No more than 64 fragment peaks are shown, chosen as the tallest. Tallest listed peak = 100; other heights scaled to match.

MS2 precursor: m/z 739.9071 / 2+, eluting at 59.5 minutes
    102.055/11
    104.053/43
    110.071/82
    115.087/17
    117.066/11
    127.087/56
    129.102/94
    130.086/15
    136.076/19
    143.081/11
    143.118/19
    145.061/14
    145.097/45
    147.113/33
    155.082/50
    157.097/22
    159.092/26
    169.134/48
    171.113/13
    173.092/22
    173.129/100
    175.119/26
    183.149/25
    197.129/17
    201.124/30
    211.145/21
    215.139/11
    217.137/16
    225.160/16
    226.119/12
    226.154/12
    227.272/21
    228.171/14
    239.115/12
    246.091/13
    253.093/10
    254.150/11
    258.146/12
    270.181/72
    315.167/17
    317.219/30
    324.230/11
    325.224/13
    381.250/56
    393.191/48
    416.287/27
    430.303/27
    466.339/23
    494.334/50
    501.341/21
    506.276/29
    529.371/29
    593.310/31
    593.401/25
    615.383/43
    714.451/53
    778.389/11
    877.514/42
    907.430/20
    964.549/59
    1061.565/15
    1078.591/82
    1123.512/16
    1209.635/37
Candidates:
  VGLMNSYVNALGLK | 99%
PTMs: none
Formula: C66H111N17O19S
Share of listed intensity explained: 37%
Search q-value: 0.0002
Peptide ends: one end was not made by the enzyme
Fragment assignments:
    102.055/11 (?)
    104.053/43 (imm M)
    110.071/82 (?)
    115.087/17 (?)
    117.066/11 (?)
    127.087/56 (?)
    129.102/94 (a_2)
    130.086/15 (y_1-NH3)
    136.076/19 (imm Y)
    143.081/11 (?)
    143.118/19 (?)
    145.061/14 (?)
    145.097/45 (?)
    147.113/33 (y_1)
    155.082/50 (?)
    157.097/22 (b_2)
    159.092/26 (?)
    169.134/48 (?)
    171.113/13 (?)
    173.092/22 (?)
    173.129/100 (?)
    175.119/26 (?)
    183.149/25 (?)
    197.129/17 (?)
    201.124/30 (?)
    211.145/21 (?)
    215.139/11 (?)
    217.137/16 (?)
    225.160/16 (?)
    226.119/12 (?)
    226.154/12 (?)
    227.272/21 (?)
    228.171/14 (?)
    239.115/12 (?)
    246.091/13 (?)
    253.093/10 (?)
    254.150/11 (?)
    258.146/12 (?)
    270.181/72 (b_3)
    315.167/17 (?)
    317.219/30 (y_3)
    324.230/11 (?)
    325.224/13 (?)
    381.250/56 (?)
    393.191/48 (?)
    416.287/27 (?)
    430.303/27 (y_4)
    466.339/23 (?)
    494.334/50 (?)
    501.341/21 (y_5)
    506.276/29 (?)
    529.371/29 (?)
    593.310/31 (?)
    593.401/25 (?)
    615.383/43 (y_6)
    714.451/53 (y_7)
    778.389/11 (?)
    877.514/42 (y_8)
    907.430/20 (?)
    964.549/59 (y_9)
    1061.565/15 (y_10-NH3)
    1078.591/82 (y_10)
    1123.512/16 (?)
    1209.635/37 (y_11)

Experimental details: Digestion of the proteins employed trypsin. Fragmentation was carried out by HCD.